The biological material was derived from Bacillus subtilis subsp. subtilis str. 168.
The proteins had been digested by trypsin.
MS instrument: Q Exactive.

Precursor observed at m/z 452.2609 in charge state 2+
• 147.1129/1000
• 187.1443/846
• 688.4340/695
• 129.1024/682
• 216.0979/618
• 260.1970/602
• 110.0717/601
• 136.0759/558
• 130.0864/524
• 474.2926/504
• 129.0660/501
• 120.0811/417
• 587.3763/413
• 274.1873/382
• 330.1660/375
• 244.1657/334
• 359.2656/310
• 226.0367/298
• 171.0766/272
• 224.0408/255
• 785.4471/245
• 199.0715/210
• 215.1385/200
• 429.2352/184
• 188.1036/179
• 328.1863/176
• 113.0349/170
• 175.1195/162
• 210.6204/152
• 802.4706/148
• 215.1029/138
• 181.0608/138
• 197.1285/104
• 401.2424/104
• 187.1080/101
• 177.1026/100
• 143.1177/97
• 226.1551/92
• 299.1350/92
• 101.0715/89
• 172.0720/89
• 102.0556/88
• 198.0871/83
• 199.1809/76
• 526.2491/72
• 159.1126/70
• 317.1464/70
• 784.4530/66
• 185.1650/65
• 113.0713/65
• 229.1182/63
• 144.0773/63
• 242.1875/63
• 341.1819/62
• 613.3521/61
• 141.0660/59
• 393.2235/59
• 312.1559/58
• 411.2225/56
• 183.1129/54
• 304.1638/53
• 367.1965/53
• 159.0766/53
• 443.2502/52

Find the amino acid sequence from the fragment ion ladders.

For precursor m/z 452.2609 and charge 2+: neutral mass 902.507 Da.

Series: y; read from: C-terminus; start: water plus a proton (19.018):
y1 147.1129: +128.0951 = K
y2 260.1970: +113.0841 = L/I
y3 359.2656: +99.0686 = V
y4 474.2926: +115.0270 = D
y5 587.3763: +113.0837 = L/I
y7 802.4706: +215.0943 = a gap (could be N + T, or Q + S, in either order)
How far from the last y ion to MH+? 101.04 = T

b ions read from the N-terminal end; the starting point is a proton (1.007):
b2 216.0979: +215.0906 = a gap (could be N + T, or Q + S, in either order)
b3 317.1464: +101.0485 = T

Given the precursor mass, the b ion at 216.0979 and the y ion at 802.4706 break bonds that are 114.05 apart: N

The matching sequence is TNTLDVLK, which has a calculated mass of 902.507 Da. These steps cannot tell L from I.

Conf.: 0.99
Identified fragments: y1+ (147.1129), int TL-CO (187.1443), y1-H2O+ (129.1024), b2+ (216.0979), y2+ (260.1970), y1-NH3+ (130.0864), y4+ (474.2926), y5+ (587.3763), int TLD (330.1660), y3+ (359.2656), y7-NH3+ (785.4471), b2-NH3+ (199.0715), int TL (215.1385), int TLDV (429.2352), a2+ (188.1036), int LDV (328.1863), y7+ (802.4706), int DV (215.1029), int TL-H2O (197.1285), int DV-CO (187.1080), b3-H2O+ (299.1350), b2-H2O+ (198.0871), b3+ (317.1464), y7-H2O+ (784.4530), int LD (229.1182), y2-H2O+ (242.1875), y7-NH3++ (393.2235), int TLD-H2O (312.1559)